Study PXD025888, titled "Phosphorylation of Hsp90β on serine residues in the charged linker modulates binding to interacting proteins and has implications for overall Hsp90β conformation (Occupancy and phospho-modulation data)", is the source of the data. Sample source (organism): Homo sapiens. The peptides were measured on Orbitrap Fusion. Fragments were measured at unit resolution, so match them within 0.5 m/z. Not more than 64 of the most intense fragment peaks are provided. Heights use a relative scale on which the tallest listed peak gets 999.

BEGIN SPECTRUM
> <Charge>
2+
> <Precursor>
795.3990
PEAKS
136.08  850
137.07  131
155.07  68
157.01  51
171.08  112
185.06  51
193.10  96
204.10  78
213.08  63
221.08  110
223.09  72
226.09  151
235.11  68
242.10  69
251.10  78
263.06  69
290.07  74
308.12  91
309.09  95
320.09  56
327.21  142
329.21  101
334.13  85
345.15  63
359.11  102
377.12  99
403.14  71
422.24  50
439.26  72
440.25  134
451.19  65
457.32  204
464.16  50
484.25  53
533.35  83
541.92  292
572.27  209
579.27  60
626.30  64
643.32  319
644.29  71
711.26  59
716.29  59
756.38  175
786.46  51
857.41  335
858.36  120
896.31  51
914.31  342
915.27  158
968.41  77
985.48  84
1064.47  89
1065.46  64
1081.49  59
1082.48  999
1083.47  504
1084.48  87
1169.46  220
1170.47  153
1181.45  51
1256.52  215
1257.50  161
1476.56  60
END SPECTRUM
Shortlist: {"IGYSSPQTLADQSSK[+8.0142]": "near certain"}
Molecular formula: C61[13C]6H108N16[15N]2O26; Calculated monoisotopic mass: 1588.7824 Da; Mass error: +0.6 ppm; Intensity explained: 68%; Cleavages seen: 14 of 14
Fragment ions: 155.07 [y1 +K[+8.0142]], 242.10 [y2 +S], 329.21 [y3 +S], 457.32 [y4 +Q], 572.27 [y5 +D], 643.32 [y6 +A], 756.38 [y7 +L], 857.41 [y8 +T], 985.48 [y9 +Q], 1082.48 [y10 +P], 541.92 [y10^2], 1169.46 [y11 +S], 1256.52 [y12 +S], 1476.56 [y14 +GY], 171.08 [b2 +IG], 334.13 [b3 +Y], 439.26 [y4-18], 440.25 [y4-17], 626.30 [y6-17], 968.41 [y9-17], 484.25 [y9-18^2], 1064.47 [y10-18], 403.14 [b4-18], 716.29 [b7-17], 786.46 [precursor-18^2], 136.08 [imm(Y)], 644.29 [y6+i], 858.36 [y8+i], 1083.47 [y10+i], 1170.47 [y11+i], 1257.50 [y12+i]